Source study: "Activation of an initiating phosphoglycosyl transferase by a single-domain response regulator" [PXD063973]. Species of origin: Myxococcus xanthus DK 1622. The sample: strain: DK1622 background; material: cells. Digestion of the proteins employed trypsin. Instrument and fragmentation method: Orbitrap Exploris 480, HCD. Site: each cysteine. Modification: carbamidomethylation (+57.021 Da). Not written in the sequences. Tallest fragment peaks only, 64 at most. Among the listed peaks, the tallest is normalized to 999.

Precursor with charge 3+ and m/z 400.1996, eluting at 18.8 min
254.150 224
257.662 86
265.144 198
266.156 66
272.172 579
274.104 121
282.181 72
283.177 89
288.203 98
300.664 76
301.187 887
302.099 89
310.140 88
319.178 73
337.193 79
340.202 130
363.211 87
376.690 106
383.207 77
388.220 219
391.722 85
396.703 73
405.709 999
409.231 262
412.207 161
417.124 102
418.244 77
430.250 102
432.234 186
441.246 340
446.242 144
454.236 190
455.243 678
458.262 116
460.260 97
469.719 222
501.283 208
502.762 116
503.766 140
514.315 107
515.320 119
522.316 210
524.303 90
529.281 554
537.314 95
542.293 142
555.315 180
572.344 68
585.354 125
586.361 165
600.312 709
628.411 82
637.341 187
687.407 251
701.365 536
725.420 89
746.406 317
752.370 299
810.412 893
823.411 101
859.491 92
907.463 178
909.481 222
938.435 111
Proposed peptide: FIDADDLHPR (confidence 99%)
Monoisotopic mass: 1197.5778 Da
Error: -0.7 ppm
Intensity explained: 17%
Bonds covered: 7 of 9
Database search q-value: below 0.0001
Source protein: Gluconokinase (idnK, Q1DEN9)
Organism: Myxococcus xanthus
Annotated peaks:
272.172  y2+
319.178  y5++
376.690  y6++
409.231  y3+
412.207  y7++
469.719  y8++
522.316  y4+
637.341  y5+
752.370  y6+
823.411  y7+
938.435  y8+
Likely interfering peptide: KHASLTGDVPPPPAAPPDVK (5+, m/z 399.62): y4+ 458.262, b5+ 537.314, y5+ 555.315, b8+ 810.412, b9+ 909.481